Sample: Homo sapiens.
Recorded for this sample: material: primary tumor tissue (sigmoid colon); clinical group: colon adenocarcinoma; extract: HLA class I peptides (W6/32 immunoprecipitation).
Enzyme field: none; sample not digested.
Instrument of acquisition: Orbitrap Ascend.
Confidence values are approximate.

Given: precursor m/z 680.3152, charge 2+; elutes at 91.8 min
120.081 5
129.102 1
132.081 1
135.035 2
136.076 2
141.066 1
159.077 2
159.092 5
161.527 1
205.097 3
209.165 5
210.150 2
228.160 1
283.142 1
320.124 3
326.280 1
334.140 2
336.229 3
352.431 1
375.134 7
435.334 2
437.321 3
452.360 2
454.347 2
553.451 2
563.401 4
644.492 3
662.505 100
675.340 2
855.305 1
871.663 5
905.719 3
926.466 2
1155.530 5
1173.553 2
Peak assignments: 120.081 is immonium F, 136.076 is immonium Y, 159.077 is a2, 159.092 is immonium W, 205.097 is y1, 320.124 is y2, 334.140 is b3, 926.466 is b8, 1155.530 is b10, 1173.553 is y9
Peptide call: GEFYKSLTNDW, near certain, 99%
Calculated monoisotopic mass: 1358.6143 Da
Error: +1.2 ppm
Cleavages seen: 5 of 10
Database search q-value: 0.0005